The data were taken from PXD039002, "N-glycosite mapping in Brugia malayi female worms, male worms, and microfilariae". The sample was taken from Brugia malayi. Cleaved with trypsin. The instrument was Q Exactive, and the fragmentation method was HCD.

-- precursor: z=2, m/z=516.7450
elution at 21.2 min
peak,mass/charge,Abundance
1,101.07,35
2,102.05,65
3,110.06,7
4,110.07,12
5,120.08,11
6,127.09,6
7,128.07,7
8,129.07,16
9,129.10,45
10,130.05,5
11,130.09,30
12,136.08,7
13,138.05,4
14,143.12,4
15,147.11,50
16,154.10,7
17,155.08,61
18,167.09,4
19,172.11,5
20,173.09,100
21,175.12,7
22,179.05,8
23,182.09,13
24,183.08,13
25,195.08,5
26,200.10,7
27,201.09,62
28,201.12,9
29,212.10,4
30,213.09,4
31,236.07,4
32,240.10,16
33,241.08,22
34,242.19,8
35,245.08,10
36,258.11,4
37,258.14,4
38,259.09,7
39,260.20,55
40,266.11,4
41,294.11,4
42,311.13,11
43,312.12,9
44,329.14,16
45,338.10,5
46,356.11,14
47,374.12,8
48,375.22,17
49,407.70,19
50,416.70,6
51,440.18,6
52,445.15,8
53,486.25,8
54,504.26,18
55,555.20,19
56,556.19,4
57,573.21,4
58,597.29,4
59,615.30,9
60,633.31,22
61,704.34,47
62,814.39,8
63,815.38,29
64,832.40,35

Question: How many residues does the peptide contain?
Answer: It contains 9 residues.

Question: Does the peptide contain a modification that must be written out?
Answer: None to report.

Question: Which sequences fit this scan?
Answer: AEQAEEDLK
Reliability: secure
Lower-ranked matches: none found

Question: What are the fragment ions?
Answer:
a2	173.09
immonium E	102.05
b2	201.09
y2	260.20
y1	147.11
y6	704.34
y1-H2O	129.10
immonium Q	101.07
y7	832.40
y1-NH3	130.09
y7-NH3	815.38
EE-H2O internal	241.08
y5	633.31
y7-H2O²⁺	407.70
y4	504.26
y3	375.22
EQ-H2O internal	240.10
b3	329.14
EED-H2O internal	356.11
b2-H2O	183.08
b3-H2O	311.13
ED internal	245.08
b3-NH3	312.12
y5-H2O	615.30
y7-H2O	814.39
y2-H2O	242.19
AEED internal	445.15
y4-H2O	486.25
EED internal	374.12
QA internal	200.10
EE internal	259.09
y7²⁺	416.70
QA-CO internal	172.11
EQ internal	258.11